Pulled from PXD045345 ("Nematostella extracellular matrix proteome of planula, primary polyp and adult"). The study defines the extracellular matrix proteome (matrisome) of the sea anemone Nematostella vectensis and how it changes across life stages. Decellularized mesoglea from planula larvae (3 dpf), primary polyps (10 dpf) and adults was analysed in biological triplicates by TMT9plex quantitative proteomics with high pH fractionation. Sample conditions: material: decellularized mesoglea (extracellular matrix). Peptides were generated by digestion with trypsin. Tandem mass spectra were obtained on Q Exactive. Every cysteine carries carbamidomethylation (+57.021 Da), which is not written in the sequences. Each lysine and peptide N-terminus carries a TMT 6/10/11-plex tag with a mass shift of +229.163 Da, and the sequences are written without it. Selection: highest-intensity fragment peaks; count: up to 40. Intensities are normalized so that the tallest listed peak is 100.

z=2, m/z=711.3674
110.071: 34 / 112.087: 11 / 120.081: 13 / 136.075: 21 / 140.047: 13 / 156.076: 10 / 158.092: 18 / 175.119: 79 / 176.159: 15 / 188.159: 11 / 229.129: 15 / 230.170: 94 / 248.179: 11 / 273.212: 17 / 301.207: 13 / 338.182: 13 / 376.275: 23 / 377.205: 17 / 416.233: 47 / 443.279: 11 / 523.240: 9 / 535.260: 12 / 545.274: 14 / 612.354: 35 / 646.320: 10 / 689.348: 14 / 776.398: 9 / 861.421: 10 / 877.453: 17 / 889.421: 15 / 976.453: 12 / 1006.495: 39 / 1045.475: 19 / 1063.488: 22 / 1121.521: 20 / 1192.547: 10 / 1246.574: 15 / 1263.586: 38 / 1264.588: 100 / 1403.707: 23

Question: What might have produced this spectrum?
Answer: ADETGWSSLAR, probability 0.99

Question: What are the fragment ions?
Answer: {"y1": 175.12, "y7": 776.40, "y8": 877.45, "y9": 1006.50, "y10": 1121.52, "b1": 301.21, "b2": 416.23, "b3": 545.27, "b4": 646.32, "b6": 889.42, "b7": 976.45, "b8": 1063.49, "y1-17": 158.09, "y2-17": 229.13, "b8-18": 1045.48, "a1": 273.21, "Imm-R-17": 112.09, "intact tag": 230.17}